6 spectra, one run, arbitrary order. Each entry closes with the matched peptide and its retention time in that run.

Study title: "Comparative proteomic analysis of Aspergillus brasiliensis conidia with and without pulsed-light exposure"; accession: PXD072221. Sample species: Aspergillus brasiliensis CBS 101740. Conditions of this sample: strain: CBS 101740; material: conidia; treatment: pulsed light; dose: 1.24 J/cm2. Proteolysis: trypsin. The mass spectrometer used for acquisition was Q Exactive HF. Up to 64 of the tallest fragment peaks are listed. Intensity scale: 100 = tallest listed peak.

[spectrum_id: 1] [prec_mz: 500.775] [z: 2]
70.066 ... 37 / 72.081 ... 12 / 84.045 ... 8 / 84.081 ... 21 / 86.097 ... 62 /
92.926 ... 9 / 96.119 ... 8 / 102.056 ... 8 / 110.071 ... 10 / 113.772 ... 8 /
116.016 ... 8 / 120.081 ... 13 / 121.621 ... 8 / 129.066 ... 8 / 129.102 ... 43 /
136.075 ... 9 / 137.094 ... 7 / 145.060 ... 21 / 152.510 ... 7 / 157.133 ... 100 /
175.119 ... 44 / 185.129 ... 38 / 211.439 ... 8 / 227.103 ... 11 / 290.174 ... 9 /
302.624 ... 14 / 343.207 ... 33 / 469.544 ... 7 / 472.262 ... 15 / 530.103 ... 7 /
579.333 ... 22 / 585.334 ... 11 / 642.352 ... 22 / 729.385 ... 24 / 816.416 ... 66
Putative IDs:
1. ALSSGLEPAR: confident, 99%
Explained peaks:
70.066 immonium P
84.045 immonium E-H2O
86.097 immonium L/I
102.056 immonium E
145.060 internal SG
157.133 a2
175.119 y1
185.129 b2
227.103 internal EP
343.207 y3
585.334 y5
642.352 y6
729.385 y7
816.416 y8
Elution time: 23.5 minutes

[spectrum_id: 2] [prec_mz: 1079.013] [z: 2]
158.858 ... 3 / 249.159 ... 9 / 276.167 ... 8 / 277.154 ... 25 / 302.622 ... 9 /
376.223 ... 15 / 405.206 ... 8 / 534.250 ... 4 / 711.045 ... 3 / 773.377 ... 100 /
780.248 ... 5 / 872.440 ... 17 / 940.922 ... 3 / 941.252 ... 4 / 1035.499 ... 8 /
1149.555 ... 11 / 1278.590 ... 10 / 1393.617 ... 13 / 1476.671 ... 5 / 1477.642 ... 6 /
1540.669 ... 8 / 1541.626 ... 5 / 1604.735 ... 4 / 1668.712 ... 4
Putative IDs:
1. YLVLQM(+15.99)DENYVPAAEETR: confident, 99%
Explained peaks:
249.159 a2
276.167 y2
277.154 b2
376.223 b3
405.206 y3
534.250 y4
773.377 y7
872.440 y8
940.922 y16(2+)
1035.499 y9
1149.555 y10
1278.590 y11
1393.617 y12
1540.669 y13
1668.712 y14
Elution time: 59.3 minutes

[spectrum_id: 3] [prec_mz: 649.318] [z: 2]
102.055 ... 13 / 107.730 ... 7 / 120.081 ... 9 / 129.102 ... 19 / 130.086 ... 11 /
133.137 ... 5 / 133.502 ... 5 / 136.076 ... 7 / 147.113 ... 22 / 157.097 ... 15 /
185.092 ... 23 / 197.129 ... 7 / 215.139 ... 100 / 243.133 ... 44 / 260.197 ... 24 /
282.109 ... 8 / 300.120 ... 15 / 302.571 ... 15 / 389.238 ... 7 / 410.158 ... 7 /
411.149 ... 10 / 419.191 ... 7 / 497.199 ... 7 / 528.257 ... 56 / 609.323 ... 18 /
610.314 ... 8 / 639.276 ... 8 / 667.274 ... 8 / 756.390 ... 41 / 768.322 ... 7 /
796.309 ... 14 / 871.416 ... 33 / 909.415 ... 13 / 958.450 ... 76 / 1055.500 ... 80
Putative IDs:
1. IEPSDFGYELK: confident, 99%
Explained peaks:
102.055 immonium E
120.081 immonium F
129.102 y1-H2O
130.086 y1-NH3
136.076 immonium Y
147.113 y1
157.097 internal PS-CO
185.092 internal PS
215.139 a2
243.133 b2
260.197 y2
282.109 internal PSD-H2O
300.120 internal PSD
389.238 y3
497.199 internal FGYE
528.257 y9(2+)
609.323 y5
667.274 internal PSDFGY
756.390 y6
871.416 y7
958.450 y8
1055.500 y9
Elution time: 58.1 minutes

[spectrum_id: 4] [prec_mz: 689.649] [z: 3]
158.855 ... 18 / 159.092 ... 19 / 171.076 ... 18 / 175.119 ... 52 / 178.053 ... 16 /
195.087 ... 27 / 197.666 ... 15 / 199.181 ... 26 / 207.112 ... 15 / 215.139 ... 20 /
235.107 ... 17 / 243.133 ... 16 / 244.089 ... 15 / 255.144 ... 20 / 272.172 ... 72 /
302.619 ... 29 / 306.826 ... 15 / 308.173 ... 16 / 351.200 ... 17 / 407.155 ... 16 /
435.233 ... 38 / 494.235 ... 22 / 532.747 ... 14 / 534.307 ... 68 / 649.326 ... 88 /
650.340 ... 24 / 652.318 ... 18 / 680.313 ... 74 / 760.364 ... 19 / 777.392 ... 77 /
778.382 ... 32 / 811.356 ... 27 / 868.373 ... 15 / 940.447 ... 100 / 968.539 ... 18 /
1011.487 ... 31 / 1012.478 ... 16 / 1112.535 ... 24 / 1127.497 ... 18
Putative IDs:
1. GHLDAWMGSTAYQDVYPR: confident, 99%
Explained peaks:
159.092 immonium W
175.119 y1
195.087 b2
207.112 internal AY-CO
235.107 internal AY
255.144 y2-NH3
272.172 y2
308.173 b3
407.155 internal YQD
435.233 y3
494.235 b5
534.307 y4
649.326 y5
652.318 a6
680.313 b6
760.364 y6-NH3
777.392 y6
811.356 b7
868.373 b8
940.447 y7
1011.487 y8
1112.535 y9
1127.497 b11
Elution time: 58.1 minutes

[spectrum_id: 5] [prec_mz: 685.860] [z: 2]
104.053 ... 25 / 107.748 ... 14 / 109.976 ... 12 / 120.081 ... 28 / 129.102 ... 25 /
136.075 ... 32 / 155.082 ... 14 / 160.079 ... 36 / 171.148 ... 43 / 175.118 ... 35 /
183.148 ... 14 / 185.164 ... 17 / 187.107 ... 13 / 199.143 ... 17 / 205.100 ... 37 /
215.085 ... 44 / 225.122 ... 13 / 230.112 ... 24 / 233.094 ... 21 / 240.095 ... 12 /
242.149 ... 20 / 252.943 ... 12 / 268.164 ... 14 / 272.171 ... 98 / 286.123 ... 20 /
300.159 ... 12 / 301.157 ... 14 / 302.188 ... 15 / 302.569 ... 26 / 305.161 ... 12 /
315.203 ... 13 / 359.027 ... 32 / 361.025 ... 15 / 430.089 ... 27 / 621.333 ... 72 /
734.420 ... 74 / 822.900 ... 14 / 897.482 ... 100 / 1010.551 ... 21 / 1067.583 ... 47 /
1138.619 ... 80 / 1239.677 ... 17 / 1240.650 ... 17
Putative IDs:
1. MTAGLYLGEIFR: confident, 99%
Explained peaks:
104.053 immonium M
120.081 immonium F
136.075 immonium Y
175.118 y1
205.100 a2
215.085 b2-H2O
230.112 internal TAG
233.094 b2
242.149 internal AGL
286.123 b3-H2O
305.161 y2-NH3
621.333 y5
734.420 y6
897.482 y7
1010.551 y8
1067.583 y9
1138.619 y10
1239.677 y11
Elution time: 80.0 minutes

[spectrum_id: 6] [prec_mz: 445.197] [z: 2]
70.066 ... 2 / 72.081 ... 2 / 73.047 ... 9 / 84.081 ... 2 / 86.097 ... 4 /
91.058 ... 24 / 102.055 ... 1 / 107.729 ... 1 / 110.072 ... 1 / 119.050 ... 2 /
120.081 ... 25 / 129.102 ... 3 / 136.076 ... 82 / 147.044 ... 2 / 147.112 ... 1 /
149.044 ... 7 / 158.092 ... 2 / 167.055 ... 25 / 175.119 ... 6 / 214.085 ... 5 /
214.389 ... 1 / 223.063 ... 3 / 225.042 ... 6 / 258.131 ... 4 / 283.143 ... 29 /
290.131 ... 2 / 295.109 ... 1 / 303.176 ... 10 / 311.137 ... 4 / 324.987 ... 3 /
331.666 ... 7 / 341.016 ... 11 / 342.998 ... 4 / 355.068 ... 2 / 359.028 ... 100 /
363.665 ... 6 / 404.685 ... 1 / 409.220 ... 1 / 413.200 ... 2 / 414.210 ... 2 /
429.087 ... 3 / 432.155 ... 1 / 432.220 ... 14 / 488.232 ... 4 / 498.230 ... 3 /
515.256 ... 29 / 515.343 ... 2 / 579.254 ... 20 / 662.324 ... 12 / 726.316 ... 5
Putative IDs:
1. YFM(+15.99)EGAR: confident, 99%
Explained peaks:
102.055 immonium E
120.081 immonium F
136.076 immonium Y
158.092 y1-NH3
175.119 y1
258.131 y5-CH4SO(2+)
283.143 a2
290.131 y5(2+)
295.109 internal FM(+15.99)
303.176 y3
311.137 b2
331.666 y6-CH4SO(2+)
363.665 y6(2+)
413.200 p-CH4SO(2+)
414.210 y4-H2O
432.220 y4
515.256 y5-CH4SO
579.254 y5
662.324 y6-CH4SO
726.316 y6
Elution time: 14.3 minutes